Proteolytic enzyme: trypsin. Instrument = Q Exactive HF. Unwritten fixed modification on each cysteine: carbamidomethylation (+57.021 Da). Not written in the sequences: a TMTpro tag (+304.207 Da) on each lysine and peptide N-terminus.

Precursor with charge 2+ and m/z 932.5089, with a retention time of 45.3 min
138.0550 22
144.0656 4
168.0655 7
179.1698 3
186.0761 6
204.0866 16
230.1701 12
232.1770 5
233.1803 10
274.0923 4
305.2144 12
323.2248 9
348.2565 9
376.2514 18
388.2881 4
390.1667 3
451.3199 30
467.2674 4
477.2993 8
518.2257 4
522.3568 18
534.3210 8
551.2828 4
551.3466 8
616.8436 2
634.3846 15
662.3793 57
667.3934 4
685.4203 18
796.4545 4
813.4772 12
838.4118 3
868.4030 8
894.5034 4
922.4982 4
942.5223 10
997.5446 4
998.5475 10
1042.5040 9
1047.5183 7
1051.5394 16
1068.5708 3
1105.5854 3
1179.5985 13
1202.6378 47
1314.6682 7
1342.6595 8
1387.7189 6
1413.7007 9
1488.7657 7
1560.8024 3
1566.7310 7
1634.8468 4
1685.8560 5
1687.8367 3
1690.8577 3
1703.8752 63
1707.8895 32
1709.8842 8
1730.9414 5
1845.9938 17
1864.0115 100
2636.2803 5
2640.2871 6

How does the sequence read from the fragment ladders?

The precursor's neutral mass is 1863.003 Da, given m/z 932.5089 and charge 2+.

The y series is read from the C-terminus and starts from water plus a proton (19.018):
y1 451.3199: +432.3021 = K(+304.21)
y2 522.3568: +71.0369 = A
y3 685.4203: +163.0635 = Y
y4 813.4772: +128.0569 = Q
y5 942.5223: +129.0451 = E
y6 1105.5854: +163.0631 = Y
y7 1202.6378: +97.0524 = P
y9 1387.7189: +185.0811 = a gap that could be A + N, or G + Q
y10 1488.7657: +101.0468 = T
Final y -> MH+: 375.24 = A with the terminal +304.21

b ions, from the N-terminus, starting at a proton (1.007):
b1 376.2514: +375.2441 = A with the terminal +304.21
b2 477.2993: +101.0479 = T
b3 534.3210: +57.0217 = G
b4 662.3793: +128.0583 = Q
b6 922.4982: +260.1189 = a gap that could be L/I + M(+15.99), or P + Y
b7 1051.5394: +129.0412 = E
b8 1179.5985: +128.0591 = Q
b9 1342.6595: +163.0610 = Y
b10 1413.7007: +71.0412 = A
The last b ion falls 432.30 short of MH+ minus water, which corresponds to K(+304.21)

Match: ATGQPYEQYAK, calculated mass 1863.002 Da.

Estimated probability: 0.99
Interpreted peaks: p = 1864.0115, b4 = 662.3793, y7 = 1202.6378, y1 = 451.3199, y3 = 685.4203, b1 = 376.2514, y2 = 522.3568, b7 = 1051.5394, a4 = 634.3846, b8 = 1179.5985, y4 = 813.4772, whole tag = 305.2144, y5 = 942.5223, b10 = 1413.7007, a1 = 348.2565, b9 = 1342.6595, b2 = 477.2993, b3 = 534.3210, y10 = 1488.7657, a9 = 1314.6682, y9 = 1387.7189, QPYE internal = 518.2257, b6 = 922.4982, a6 = 894.5034, y4-17 = 796.4545, PYE internal = 390.1667, y6 = 1105.5854